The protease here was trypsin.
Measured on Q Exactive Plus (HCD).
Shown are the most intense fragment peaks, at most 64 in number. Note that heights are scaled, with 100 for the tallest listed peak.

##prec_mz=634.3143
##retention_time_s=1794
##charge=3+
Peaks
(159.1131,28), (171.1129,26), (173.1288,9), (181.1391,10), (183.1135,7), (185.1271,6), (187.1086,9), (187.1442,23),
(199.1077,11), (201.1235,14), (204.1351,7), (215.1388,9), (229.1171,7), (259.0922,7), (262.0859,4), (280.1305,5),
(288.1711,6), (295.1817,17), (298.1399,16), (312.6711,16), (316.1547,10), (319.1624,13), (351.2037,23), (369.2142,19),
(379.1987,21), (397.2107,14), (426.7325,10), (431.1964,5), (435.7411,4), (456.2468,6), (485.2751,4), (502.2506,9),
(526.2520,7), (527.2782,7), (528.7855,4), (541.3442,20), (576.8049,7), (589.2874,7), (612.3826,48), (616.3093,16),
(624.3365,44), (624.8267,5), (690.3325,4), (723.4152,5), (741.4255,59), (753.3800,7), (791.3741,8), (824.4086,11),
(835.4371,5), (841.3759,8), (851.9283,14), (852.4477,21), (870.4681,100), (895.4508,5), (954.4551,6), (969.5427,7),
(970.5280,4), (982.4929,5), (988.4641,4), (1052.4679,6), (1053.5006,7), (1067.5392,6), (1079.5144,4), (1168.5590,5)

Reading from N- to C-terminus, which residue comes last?
Arginine (R).

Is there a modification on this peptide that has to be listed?
Affirmative: a heavy SILAC label on K7 and a heavy SILAC label on R19.

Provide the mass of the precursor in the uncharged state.
1899.921 Da [(m/z − 1.00728) × 3].

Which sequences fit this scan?
TPPDSVK(+8.01)DASAAEPAAAER(+10.01)
Certainty: high

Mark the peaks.
y1	185.1271
y4	456.2468
y5	527.2782
y6	624.3365
y6^2	312.6711
y7	753.3800
y8	824.4086
y9	895.4508
y10	982.4929
y11	1053.5006
y12	1168.5590
y17^2	851.9283
b2	199.1077
b10-H2O	988.4641
a2	171.1129
int AEP-H2O	280.1305
int AEP	298.1399

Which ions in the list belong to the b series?
b2.